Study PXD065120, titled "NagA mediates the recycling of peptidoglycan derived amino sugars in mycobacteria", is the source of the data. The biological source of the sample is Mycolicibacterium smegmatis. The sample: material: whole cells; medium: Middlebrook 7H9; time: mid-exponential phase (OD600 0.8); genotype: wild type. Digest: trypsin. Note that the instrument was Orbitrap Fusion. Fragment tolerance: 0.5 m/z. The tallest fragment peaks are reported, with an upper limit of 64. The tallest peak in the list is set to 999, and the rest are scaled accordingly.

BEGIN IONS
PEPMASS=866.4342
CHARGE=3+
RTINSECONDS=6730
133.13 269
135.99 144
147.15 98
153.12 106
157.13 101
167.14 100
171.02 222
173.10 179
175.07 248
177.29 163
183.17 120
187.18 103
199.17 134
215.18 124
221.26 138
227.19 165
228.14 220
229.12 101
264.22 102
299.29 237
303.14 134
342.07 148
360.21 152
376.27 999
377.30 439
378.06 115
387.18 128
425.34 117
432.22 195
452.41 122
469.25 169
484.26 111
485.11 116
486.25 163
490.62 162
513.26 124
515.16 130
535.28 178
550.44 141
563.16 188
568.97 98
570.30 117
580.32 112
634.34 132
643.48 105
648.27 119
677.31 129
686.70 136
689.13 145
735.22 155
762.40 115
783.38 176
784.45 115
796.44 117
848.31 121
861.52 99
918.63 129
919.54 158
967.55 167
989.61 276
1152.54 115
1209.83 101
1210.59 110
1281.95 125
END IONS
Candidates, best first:
* ILDDDEFLEVQAGYAGNIVVGFGR | fairly high, 90%
Modifications: none | Monoisotopic mass: 2596.2809 Da | Precursor error: -0.1 ppm | Explained intensity: 18% | Backbone bonds with an ion: 9 of 23 | From protein: Propionyl-CoA carboxylase beta chain (MSMEG_1813, A0QTE7) | Position in protein: 314-337 | Observed mass: 2596.281 Da | Order not fixed by the main ion series: D3-F7, L8-G13, N17-I18, V20-G23
Peak assignments:
- 135.99: Imm-Y
- 157.13: y1-H2O
- 175.07: y1
- 199.17: a2
- 227.19: b2
- 535.28: y5
- 634.34: y6
- 848.31: b7
- 861.52: y8
- 918.63: y9
- 989.61: y10
- 1152.54: y11